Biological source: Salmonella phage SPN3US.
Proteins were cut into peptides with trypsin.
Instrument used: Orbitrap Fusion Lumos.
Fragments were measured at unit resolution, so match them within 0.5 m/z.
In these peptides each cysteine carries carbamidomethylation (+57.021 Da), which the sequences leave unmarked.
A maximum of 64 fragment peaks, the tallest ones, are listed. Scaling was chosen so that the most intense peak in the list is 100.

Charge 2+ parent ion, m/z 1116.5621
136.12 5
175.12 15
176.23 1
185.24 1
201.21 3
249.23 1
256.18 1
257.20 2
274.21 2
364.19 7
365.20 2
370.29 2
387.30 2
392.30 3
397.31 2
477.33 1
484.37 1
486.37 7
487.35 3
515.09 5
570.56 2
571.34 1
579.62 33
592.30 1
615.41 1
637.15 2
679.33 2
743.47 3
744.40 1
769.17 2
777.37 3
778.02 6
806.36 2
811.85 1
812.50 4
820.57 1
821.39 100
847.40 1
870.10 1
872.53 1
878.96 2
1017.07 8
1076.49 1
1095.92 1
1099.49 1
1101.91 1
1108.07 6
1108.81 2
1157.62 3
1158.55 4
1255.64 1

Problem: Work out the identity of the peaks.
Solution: imm(Y) at 136.12 | y1 at 175.12 | b2 at 201.21 | y2 at 274.21 | b3 at 364.19 | b3 13C at 365.20 | y3 at 387.30 | y4 at 486.37 | y4 13C at 487.35 | y9^2 at 579.62 | y5 at 615.41 | y10^2 at 637.15 | y6 at 743.47 | y6 13C at 744.40 | y13^2 at 777.37 | y14^2 at 821.39 | y7 at 872.53 | y9 at 1157.62

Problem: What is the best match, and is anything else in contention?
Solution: AEYLDSPAIDEREQEVLVR
Assignment confidence: 99%

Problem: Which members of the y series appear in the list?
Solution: y1, y2, y3, y4, y5, y6, y7, y9, y10, y13 and y14.

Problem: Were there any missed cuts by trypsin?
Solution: 1 (after R12).